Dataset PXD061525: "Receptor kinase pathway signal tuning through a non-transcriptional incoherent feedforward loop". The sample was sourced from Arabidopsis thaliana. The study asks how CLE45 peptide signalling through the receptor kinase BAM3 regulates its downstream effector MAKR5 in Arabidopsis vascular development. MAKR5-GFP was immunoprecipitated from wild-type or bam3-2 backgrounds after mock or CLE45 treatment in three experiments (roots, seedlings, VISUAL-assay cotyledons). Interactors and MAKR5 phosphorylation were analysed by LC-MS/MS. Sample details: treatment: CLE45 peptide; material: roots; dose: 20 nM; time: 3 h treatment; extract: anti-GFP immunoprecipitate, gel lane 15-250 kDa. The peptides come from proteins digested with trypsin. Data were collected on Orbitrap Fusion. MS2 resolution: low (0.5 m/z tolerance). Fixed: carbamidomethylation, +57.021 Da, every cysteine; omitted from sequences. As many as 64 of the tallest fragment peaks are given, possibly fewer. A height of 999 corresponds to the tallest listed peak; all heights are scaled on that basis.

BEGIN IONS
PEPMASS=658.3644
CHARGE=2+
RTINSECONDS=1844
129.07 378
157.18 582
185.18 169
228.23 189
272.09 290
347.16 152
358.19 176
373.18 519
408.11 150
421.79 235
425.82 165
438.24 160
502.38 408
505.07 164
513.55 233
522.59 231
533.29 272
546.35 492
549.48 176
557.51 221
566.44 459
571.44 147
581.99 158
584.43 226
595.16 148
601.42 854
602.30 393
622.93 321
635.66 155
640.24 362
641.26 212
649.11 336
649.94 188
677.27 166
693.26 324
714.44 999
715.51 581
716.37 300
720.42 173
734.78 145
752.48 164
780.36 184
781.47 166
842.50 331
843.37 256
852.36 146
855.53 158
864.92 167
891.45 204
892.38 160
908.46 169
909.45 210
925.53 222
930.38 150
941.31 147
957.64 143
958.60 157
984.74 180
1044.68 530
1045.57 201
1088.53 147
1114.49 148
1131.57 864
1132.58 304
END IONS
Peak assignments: 157.18 (a2), 185.18 (b2), 272.09 (b3), 358.19 (b7(2+) or y6(2+)), 373.18 (y3), 421.79 (y7(2+)), 502.38 (y4), 566.44 (y10(2+)), 584.43 (b6-H2O or y5-NH3), 601.42 (y5), 622.93 (y11(2+)), 649.11 (precursor-H2O(2+)), 714.44 (y6), 842.50 (y7), 925.53 (b9-H2O), 957.64 (y8), 1044.68 (y9), 1045.57 (y9 13C), 1114.49 (y10-NH3), 1131.57 (y10), 1132.58 (y10 13C)
Candidates, best first:
  ALSSDKIVEPTR: very strong
Mods: none
Formula: C56H98N16O20
Explained intensity: 47%
Backbone bonds with an ion: 9 of 11
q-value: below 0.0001
Order not fixed by the main ion series: P10-R12